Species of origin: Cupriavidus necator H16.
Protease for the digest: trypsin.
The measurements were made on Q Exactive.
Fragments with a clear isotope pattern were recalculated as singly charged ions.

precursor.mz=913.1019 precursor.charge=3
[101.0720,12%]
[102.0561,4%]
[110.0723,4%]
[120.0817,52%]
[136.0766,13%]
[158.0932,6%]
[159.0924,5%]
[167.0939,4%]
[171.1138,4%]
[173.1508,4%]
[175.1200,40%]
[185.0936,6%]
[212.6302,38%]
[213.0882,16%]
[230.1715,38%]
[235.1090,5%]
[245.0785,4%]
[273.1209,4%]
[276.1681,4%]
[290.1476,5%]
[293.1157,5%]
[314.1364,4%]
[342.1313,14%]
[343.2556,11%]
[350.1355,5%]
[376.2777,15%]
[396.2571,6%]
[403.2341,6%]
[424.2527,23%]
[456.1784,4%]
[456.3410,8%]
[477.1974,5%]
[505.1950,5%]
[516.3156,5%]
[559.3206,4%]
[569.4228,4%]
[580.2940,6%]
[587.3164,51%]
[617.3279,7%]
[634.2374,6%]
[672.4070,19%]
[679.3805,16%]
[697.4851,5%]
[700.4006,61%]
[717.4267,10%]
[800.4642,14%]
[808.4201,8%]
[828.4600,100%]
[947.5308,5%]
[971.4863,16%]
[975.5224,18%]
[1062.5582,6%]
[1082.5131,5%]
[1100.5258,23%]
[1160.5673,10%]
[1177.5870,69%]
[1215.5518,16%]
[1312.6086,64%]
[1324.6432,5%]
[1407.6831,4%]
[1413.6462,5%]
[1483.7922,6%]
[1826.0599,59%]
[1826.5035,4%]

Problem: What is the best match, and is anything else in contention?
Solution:
* [+229.1629]-H[+57.0215]YLQFSDFTPDEYEYLLDR, 90%

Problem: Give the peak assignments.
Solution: 101.0720 -> imm(Q), 102.0561 -> imm(E), 110.0723 -> imm(H), 120.0817 -> imm(F), 136.0766 -> imm(Y), 158.0932 -> y1-NH3+, 175.1200 -> y1+, 185.0936 -> int(PD-CO), 212.6302 -> b1++, 213.0882 -> int(PD), 230.1715 -> tag ion, 235.1090 -> int(FS), 245.0785 -> int(DE), 273.1209 -> y2-NH3+, 290.1476 -> y2+, 293.1157 -> int(EY), 314.1364 -> int(TPD), 342.1313 -> int(PDE), 350.1355 -> int(FSD), 396.2571 -> a1+, 403.2341 -> y3+, 424.2527 -> b1+, 456.1784 -> int(YEY), 505.1950 -> int(PDEY), 516.3156 -> y4+, 559.3206 -> a2+, 580.2940 -> b7-H2O++, 587.3164 -> b2+, 634.2374 -> int(PDEYE), 672.4070 -> a3+, 679.3805 -> y5+, 700.4006 -> b3+, 800.4642 -> a4+, 808.4201 -> y6+, 828.4600 -> b4+, 947.5308 -> a5+, 971.4863 -> y7+, 975.5224 -> b5+, 1062.5582 -> b6+, 1082.5131 -> y8-H2O+, 1100.5258 -> y8+, 1160.5673 -> b7-NH3+, 1177.5870 -> b7+, 1215.5518 -> y9+, 1312.6086 -> y10+, 1324.6432 -> b8+, 1407.6831 -> b9-H2O+, 1413.6462 -> y11+

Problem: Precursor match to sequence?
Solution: m/z (calc) = 913.1043; error = -2.6 ppm.

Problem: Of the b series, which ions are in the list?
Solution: b1, b2, b3, b4, b5, b6, b7 and b8.

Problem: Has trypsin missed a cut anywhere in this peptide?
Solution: There are none.